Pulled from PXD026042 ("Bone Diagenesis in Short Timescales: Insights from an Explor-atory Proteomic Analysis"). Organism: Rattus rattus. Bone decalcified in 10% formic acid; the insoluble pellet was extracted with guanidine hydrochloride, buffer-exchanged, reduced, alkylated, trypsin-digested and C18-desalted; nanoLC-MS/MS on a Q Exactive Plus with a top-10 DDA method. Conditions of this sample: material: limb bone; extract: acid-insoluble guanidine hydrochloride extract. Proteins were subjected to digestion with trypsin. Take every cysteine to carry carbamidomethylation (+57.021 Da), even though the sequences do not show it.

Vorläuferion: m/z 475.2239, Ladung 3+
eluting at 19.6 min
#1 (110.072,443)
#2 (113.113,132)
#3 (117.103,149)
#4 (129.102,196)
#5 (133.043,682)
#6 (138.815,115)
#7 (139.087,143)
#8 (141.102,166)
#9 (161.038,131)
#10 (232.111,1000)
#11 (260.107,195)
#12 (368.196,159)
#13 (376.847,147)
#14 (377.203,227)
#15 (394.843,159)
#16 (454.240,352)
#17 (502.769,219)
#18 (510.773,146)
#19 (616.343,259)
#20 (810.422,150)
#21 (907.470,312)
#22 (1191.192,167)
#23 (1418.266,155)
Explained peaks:
110.072  Imm-H
133.043  a1
232.111  a2
260.107  b2
368.196  y7-H2O++
377.203  y7++
454.240  y9++
502.769  y10++
616.343  y6
810.422  y8
907.470  y9
Likeliest peptide: CVCPPGHSLGPSR [99%]
Mods: only the fixed ones; Chemical formula: C58H94N20O18S2; Calculated mass: 1422.6496 Da; Precursor error: +0.2 ppm; Matched intensity: 69%; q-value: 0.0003; From protein: Latent transforming growth factor beta binding protein 3 (Ltbp3, A0A8I6AVC5); Order not fixed by the main ion series: C1-V2, S8-R13